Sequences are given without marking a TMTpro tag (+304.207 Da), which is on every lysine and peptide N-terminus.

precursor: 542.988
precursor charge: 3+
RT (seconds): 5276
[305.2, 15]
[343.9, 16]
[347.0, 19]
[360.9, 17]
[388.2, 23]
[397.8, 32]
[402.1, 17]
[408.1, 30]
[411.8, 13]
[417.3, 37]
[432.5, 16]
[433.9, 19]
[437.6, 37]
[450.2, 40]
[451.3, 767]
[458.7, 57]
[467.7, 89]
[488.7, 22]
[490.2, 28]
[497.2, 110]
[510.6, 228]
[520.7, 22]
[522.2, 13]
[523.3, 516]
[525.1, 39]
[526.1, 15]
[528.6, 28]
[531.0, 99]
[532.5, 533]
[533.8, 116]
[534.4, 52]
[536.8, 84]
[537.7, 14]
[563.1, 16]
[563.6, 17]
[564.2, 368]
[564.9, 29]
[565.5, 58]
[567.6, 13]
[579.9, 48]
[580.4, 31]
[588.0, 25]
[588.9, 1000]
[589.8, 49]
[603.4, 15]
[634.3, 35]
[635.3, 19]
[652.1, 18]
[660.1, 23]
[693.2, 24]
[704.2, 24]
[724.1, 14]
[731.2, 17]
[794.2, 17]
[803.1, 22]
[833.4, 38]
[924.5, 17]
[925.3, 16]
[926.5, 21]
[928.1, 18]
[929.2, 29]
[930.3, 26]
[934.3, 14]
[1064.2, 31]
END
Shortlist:
- VGAATETELK - 99%
Mods: only the fixed ones; Elemental formula: C59[13C]14H125N13[15N]4O23; Matched intensity: 67%
Fragment matches:
mz,ion
397.8,y4++
417.3,b6++
451.3,y1
458.7,b7-H2O++
467.7,b7++
523.3,b8-H2O++
532.5,b8++ or b3
564.2,y2
579.9,b9-H2O++
588.9,b9++
704.2,b5
833.4,b6

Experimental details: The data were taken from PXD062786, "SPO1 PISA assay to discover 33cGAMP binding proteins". The sample was obtained from Bacillus phage SPO1. The sample: material: phage-infected cell lysate; extract: soluble protein after heat treatment (PISA); multiplexed conditions: buffer control, 3′3′-cGAMP 200 µM, 3′3′-cGG 200 µM; heat gradient 48–58 °C. Protein digestion was performed with trypsin. The instrument was Orbitrap Eclipse, and the fragmentation method was CID. Fragment masses are of low resolution, good to about 0.5 m/z.